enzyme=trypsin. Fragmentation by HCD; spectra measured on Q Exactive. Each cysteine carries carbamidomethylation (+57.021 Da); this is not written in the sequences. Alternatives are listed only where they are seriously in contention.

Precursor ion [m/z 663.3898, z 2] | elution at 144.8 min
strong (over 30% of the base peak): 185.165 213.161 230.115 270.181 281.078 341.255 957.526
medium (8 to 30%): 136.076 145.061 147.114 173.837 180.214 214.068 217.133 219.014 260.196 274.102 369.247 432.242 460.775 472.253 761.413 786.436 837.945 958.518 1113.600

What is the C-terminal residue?
Lysine, i.e. K.

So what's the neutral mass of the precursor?
Subtract 1.00728 from the m/z and multiply the result by 2: 1324.765 Da.

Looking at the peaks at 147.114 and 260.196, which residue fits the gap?
Taking the difference yields 113.082, in agreement with leucine or isoleucine (L/I), residue mass 113.084.

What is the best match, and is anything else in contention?
VIGVPVTIDGDLK - 99%

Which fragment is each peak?
mz,ion
147.114,y1
185.165,a2
213.161,b2
260.196,y2
270.181,b3
341.255,a4
369.247,b4
432.242,y4
761.413,y7
957.526,y9
1113.600,y11